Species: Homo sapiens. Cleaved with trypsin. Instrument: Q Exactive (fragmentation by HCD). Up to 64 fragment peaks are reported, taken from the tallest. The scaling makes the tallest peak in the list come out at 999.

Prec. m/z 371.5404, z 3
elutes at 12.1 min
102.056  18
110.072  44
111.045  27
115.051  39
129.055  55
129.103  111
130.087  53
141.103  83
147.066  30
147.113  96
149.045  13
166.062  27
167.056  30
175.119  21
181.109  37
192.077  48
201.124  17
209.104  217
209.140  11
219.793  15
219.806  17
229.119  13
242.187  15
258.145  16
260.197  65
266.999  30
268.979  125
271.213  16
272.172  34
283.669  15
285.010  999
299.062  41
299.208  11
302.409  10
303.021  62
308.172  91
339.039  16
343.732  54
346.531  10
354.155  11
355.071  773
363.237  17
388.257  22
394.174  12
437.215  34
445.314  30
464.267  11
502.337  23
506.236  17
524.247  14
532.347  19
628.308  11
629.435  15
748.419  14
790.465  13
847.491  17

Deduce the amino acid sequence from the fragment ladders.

The 3+ precursor at m/z 371.5404 corresponds to a neutral mass of 1111.599 Da.

y-ion ladder, read starting at the C-terminus, from H2O plus a proton (19.018):
y1 147.113: +128.095 = K
y2 260.197: +113.084 = L/I
y 502.337: +242.140 = a gap, perhaps E + L/I, or K + N
Gap between the last y ion and the whole peptide (MH+): 610.27 = a stretch of undetermined residues

b ions: N-terminus first, starting mass one proton (1.007):
b2 209.104: +208.097 = a gap, perhaps A + H
b3 308.172: +99.068 = V
b4 437.215: +129.043 = E
b5 524.247: +87.032 = S

Given the precursor mass, the b ion at 524.247 and the y ion at 502.337 break bonds that are 87.03 apart: S

Result: (208.097 Da)VESS(242.140 Da)LK, incomplete where a mass is shown. Read L as L or I.

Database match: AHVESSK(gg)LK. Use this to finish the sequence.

208.097: AH, 208.096 by calculation
242.140: K(gg), 242.138 by calculation
Calculated mass 1111.599 Da; observed 1111.599 Da.

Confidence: 99%
Explained peaks: y1+ (147.11); y2+ (260.20); y3+ (502.34); b2+ (209.10); b3+ (308.17); b4+ (437.22); b5+ (524.25); y1-H2O+ (129.10); y1-NH3+ (130.09); y2-H2O+ (242.19); b5-H2O+ (506.24); a2+ (181.11); immonium E (102.06); immonium H (110.07)